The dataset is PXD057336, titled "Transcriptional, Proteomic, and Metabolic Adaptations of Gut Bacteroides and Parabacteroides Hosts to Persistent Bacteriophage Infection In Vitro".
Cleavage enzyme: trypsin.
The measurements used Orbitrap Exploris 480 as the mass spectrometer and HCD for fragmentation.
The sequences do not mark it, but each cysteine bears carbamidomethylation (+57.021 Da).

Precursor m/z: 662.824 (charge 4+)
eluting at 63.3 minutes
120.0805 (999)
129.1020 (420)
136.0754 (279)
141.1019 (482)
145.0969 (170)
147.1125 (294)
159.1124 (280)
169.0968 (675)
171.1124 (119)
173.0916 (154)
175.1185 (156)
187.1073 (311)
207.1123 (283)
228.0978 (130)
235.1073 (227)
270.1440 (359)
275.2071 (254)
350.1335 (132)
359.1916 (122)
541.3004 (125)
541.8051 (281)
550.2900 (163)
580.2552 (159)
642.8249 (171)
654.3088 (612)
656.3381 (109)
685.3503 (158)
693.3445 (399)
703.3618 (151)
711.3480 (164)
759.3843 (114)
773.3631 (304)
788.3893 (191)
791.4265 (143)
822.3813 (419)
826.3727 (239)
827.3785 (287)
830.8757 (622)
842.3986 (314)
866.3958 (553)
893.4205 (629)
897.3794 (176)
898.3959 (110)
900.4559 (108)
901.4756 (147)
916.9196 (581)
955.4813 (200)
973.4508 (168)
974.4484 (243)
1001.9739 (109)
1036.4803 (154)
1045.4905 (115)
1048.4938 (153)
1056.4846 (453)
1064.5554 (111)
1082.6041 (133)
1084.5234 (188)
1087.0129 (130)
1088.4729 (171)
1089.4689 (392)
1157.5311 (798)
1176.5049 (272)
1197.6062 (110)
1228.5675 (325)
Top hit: VSSALTSGLTADCTSLEIGEHEDKK
Conf.: confident, 99%
Monoisotopic mass: 2647.2647 Da; Intensity explained: 40%; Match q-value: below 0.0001
Fragment matches: 129.10 [y1-18] | 147.11 [y1] | 159.11 [a2] | 169.10 [b2-18] | 187.11 [b2] | 275.21 [y2] | 359.19 [internal SSAL] | 541.30 [b6-18] | 642.82 [y11^2] | 656.34 [y5] | 685.35 [b8-18] | 693.34 [y12^2] | 703.36 [b8] | 773.36 [y13^2] | 830.88 [y14^2] | 842.40 [y7] | 866.40 [y15^2] | 916.92 [y16^2] | 955.48 [y8] | 973.45 [y17^2] | 1001.97 [y18^2] | 1036.48 [y19-18^2] | 1045.49 [y19^2] | 1084.52 [y9] | 1087.01 [y20-18^2] | 1197.61 [y10]